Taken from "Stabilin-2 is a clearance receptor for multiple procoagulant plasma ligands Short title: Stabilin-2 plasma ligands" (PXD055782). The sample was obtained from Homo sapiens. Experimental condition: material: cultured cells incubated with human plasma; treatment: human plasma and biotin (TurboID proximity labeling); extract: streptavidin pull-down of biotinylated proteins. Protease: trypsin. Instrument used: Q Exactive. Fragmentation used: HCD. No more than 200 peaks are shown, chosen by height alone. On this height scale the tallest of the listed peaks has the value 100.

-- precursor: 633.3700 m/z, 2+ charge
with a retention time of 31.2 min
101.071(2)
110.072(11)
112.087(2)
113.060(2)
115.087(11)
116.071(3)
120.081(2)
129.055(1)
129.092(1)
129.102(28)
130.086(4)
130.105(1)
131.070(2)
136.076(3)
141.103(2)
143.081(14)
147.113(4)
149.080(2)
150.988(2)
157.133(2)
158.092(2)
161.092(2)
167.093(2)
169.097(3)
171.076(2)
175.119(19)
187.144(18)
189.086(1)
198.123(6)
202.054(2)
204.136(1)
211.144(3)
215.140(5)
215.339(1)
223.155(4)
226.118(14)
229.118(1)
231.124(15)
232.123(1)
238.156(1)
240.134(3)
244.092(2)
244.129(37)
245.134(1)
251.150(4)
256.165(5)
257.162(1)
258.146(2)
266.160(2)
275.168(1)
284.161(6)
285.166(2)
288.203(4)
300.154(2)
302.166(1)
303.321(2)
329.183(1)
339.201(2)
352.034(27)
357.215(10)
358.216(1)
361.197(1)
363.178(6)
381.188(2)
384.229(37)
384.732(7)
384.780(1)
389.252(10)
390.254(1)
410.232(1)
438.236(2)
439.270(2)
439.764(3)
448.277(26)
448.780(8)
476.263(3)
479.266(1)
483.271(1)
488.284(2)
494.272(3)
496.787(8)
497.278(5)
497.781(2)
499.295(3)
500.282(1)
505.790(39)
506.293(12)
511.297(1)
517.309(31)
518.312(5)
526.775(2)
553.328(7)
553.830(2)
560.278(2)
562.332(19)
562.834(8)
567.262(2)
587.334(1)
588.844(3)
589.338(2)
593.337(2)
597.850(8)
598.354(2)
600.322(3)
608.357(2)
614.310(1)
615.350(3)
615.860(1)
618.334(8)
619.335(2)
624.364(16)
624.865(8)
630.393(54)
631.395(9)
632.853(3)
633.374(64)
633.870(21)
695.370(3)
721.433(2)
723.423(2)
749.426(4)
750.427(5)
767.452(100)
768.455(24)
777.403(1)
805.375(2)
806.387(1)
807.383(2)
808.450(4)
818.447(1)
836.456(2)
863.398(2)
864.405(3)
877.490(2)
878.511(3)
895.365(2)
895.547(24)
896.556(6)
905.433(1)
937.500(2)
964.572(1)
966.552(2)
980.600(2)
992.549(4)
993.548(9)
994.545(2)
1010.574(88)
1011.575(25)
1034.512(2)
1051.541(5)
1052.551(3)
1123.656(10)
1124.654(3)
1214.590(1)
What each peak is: 175.119 = y(1) +R, 288.203 = y(2) +L, 389.252 = y(3) +T, 517.309 = y(4) +Q, 630.393 = y(5) +I, 767.452 = y(6) +H, 384.229 = y(6)++, 895.547 = y(7) +K, 448.277 = y(7)++, 1010.574 = y(8) +N[Deamidated], 505.790 = y(8)++, 1123.656 = y(9) +I, 562.332 = y(9)++, 597.850 = y(10)++ +A, 143.081 = b(2) +AA, 256.165 = b(3) +I, 749.426 = b(7), 877.490 = b(8) +Q, 158.092 = y(1)-NH3, 499.295 = y(4)-H2O, 500.282 = y(4)-NH3, 750.427 = y(6)-NH3, 439.270 = y(7)-H2O++, 439.764 = y(7)-NH3++, 993.548 = y(8)-NH3, 496.787 = y(8)-H2O++, 497.278 = y(8)-NH3++, 553.328 = y(9)-H2O++, 588.844 = y(10)-H2O++, 589.338 = y(10)-NH3++, 238.156 = b(3)-H2O, 618.334 = b(6)-H2O, 115.087 = a(2), 721.433 = a(7), 624.364 = precursor-H2O++, 633.374 = precursor++, 187.144 = int. TL-CO, 215.140 = int. TL, 223.155 = int. HI-CO, 229.118 = int. IN[Deamidated], 244.129 = int. N[Deamidated]K, 251.150 = int. HI, 266.160 = int. KH, 300.154 = int. AIN[Deamidated], 357.215 = int. IN[Deamidated]K, 381.188 = int. N[Deamidated]KH, 494.272 = int. IN[Deamidated]KH, 101.071 = Imm-Q, 110.072 = Imm-H, 112.087 = Imm-R-NH3, 245.134 = int. N[Deamidated]K M+1, 358.216 = int. IN[Deamidated]K M+1, 384.732 = y(6)++ M+1, 390.254 = y(3) M+1, 448.780 = y(7)++ M+1, 497.781 = y(8)-NH3++ M+1, 506.293 = y(8)++ M+1, 518.312 = y(4) M+1, 553.830 = y(9)-H2O++ M+1, 562.834 = y(9)++ M+1, 598.354 = y(10)++ M+1, 619.335 = b(6)-H2O M+1, 624.865 = precursor-H2O++ M+1, 631.395 = y(5) M+1, 633.870 = precursor++ M+1, 768.455 = y(6) M+1, 896.556 = y(7) M+1, 994.545 = y(8)-NH3 M+1, 1011.575 = y(8) M+1, 1124.654 = y(9) M+1
Call: AAIN[Deamidated]KHIQTLR (confidence 99%)
Formula: C55H96N18O16
Theoretical neutral mass: 1264.7252 Da
Mass error: +0.2 ppm
Intensity explained: 78%
Bonds covered: 10 of 10
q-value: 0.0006
Protein match: Bifunctional ligase/repressor BirA (birA, P06709)
Location: 34-44
Observed mass: 1264.725 Da
Order not shown by the fragments: none